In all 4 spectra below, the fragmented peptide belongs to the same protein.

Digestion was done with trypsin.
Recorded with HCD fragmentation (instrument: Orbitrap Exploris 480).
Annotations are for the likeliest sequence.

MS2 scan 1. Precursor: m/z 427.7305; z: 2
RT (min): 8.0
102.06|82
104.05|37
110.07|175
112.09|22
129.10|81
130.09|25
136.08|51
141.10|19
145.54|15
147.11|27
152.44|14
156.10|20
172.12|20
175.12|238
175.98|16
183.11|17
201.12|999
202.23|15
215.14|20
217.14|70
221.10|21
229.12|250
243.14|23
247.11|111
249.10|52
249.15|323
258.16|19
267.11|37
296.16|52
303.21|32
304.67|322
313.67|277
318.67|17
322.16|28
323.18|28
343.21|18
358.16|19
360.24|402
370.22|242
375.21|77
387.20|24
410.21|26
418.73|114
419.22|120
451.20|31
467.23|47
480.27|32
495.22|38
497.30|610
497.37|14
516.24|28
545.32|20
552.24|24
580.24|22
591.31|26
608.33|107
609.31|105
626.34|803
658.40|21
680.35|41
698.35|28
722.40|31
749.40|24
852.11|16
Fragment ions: E immonium = 102.06 | H immonium = 110.07 | R-NH3 immonium = 112.09 | y1 = 175.12 | a2 = 201.12 | int(IE-CO) = 215.14 | b2 = 229.12 | int(IE) = 243.14 | int(EH-H2O) = 249.10 | y4(2+) = 249.15 | int(EH) = 267.11 | y2 = 303.21 | y5-H2O(2+) = 304.67 | y5(2+) = 313.67 | int(HGK) = 323.18 | y3-NH3 = 343.21 | b3 = 358.16 | y3 = 360.24 | y6(2+) = 370.22 | parent-H2O(2+) = 418.73 | parent-NH3(2+) = 419.22 | a4 = 467.23 | y4-NH3 = 480.27 | b4 = 495.22 | y4 = 497.30 | y5-H2O = 608.33 | y5-NH3 = 609.31 | y5 = 626.34 | y6-NH3 = 722.40
First choice: DIEHGKR, almost certain, 99%

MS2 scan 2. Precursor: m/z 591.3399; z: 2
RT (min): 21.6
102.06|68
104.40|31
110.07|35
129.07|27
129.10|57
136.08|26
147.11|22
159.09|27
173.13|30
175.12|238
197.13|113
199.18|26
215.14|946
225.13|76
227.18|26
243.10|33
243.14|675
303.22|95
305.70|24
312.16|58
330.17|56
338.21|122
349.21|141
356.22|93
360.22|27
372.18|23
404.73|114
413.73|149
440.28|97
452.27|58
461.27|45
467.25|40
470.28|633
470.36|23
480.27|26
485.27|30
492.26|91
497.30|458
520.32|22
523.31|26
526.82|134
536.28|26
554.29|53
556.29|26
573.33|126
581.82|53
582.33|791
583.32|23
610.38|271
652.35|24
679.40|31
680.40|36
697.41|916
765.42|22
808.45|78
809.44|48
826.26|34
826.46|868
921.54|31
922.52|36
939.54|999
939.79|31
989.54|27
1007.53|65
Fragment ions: a1 = 102.06 | H immonium = 110.07 | y1 = 175.12 | int(IL-CO) = 199.18 | a2 = 215.14 | b2-H2O = 225.13 | int(IL) = 227.18 | b2 = 243.14 | y2 = 303.22 | y5(2+) = 305.70 | int(LES-H2O) = 312.16 | int(LES) = 330.17 | b3-H2O = 338.21 | y6(2+) = 349.21 | b3 = 356.22 | y7-H2O(2+) = 404.73 | y7(2+) = 413.73 | y3 = 440.28 | y8-H2O(2+) = 461.27 | b4-H2O = 467.25 | y8(2+) = 470.28 | y4-NH3 = 480.27 | b4 = 485.27 | y4 = 497.30 | y9(2+) = 526.82 | b5-H2O = 554.29 | parent-H2O(2+) = 582.33 | y5 = 610.38 | y6-H2O = 679.40 | y6 = 697.41 | y7-H2O = 808.45 | y7 = 826.46 | y8-H2O = 921.54 | y8-NH3 = 922.52 | y8 = 939.54
First choice: EILESLGHKR, almost certain, 99%

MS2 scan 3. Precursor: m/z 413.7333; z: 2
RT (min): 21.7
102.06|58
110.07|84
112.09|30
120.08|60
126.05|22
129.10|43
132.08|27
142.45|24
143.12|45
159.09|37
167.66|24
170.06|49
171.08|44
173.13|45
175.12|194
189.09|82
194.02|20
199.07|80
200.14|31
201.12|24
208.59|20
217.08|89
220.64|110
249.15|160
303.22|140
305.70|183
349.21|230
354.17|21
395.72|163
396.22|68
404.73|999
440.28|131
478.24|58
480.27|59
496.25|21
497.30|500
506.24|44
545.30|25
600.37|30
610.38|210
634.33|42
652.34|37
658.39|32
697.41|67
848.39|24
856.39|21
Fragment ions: a1 = 102.06 | H immonium = 110.07 | R-NH3 immonium = 112.09 | int(SL-CO) = 173.13 | y1 = 175.12 | a2 = 189.09 | b2-H2O = 199.07 | int(SL) = 201.12 | b2 = 217.08 | y4(2+) = 249.15 | y2 = 303.22 | y5(2+) = 305.70 | y6(2+) = 349.21 | parent-H2O(2+) = 404.73 | y3 = 440.28 | y4-NH3 = 480.27 | y4 = 497.30 | b5-H2O = 506.24 | y5 = 610.38 | b6-H2O = 634.33 | b6 = 652.34 | y6 = 697.41
First choice: ESLGHKR, almost certain, 99%

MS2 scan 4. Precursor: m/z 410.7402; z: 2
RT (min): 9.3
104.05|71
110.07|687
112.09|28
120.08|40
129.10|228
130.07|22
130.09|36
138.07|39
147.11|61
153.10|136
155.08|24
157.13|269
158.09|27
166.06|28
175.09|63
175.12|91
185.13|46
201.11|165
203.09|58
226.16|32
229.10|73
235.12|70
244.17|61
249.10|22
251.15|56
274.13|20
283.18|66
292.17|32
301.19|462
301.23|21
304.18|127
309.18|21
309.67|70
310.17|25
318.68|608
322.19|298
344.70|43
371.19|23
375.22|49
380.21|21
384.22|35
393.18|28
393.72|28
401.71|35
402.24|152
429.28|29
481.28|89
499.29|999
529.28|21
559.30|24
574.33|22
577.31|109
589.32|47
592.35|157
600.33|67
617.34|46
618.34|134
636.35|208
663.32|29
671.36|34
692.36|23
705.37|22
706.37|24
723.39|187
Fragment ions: H immonium = 110.07 | y1-H2O = 129.10 | y1-NH3 = 130.09 | y1 = 147.11 | int(GP) = 155.08 | a2 = 157.13 | b2 = 185.13 | y2-H2O = 226.16 | int(HP) = 235.12 | y2 = 244.17 | int(LH) = 251.15 | y3-H2O = 283.18 | y3 = 301.19 | b3-H2O = 304.18 | y6-H2O(2+) = 309.67 | y6(2+) = 318.68 | b3 = 322.19 | y7(2+) = 375.22 | y4-H2O = 384.22 | y4 = 402.24 | y5-H2O = 481.28 | y5 = 499.29 | b6-H2O = 559.30 | b6 = 577.31 | y6-H2O = 618.34 | y6 = 636.35
First choice: ALHPTGPK, almost certain, 99%

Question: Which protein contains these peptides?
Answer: [FeFe] hydrogenase H-cluster radical SAM maturase HydG (C3Y92_05405, A0A4P6HZ97, Solidesulfovibrio carbinolicus).

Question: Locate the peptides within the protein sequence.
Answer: EILESLGHKR (127-136), ESLGHKR (130-136), ALHPTGPK (210-217), DIEHGKR (468-474).

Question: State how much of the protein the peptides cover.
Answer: Sequence coverage: 25/478 residues, 5%.